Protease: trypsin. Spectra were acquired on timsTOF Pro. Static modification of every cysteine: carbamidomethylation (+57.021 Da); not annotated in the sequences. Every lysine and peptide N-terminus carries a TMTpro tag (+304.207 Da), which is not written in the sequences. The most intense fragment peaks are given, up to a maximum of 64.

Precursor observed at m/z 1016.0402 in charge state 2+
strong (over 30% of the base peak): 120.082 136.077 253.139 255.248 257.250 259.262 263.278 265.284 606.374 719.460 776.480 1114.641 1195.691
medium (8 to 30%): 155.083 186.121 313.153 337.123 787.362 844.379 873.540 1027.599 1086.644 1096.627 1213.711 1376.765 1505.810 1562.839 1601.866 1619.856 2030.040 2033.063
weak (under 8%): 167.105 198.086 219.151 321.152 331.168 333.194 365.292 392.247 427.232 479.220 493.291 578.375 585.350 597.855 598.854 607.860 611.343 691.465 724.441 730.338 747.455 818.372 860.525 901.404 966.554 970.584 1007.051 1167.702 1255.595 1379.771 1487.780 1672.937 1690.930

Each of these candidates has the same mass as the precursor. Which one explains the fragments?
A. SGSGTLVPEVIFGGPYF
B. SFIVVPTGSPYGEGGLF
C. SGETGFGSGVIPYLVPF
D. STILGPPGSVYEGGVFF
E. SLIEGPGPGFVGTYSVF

Result: D, STILGPPGSVYEGGVFF.

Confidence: near certain
Labelled peaks: 776.480: b5; 719.460: b4; 120.082: imm F; 136.077: imm Y; 1195.691: b10-H2O; 1114.641: b9; 606.374: b3; 1096.627: b9-H2O; 1213.711: b10; 1619.856: b14; 1027.599: b8; 1376.765: b11; 1505.810: b12; 873.540: b6; 1601.866: b14-H2O; 1086.644: a9; 1562.839: b13; 313.153: y2; 818.372: y7; 970.584: b7; 493.291: b2; 578.375: a3; 1487.780: b12-H2O; 691.465: a4; 392.247: b1; 1255.595: y12; 1007.051: prec-H2O 2+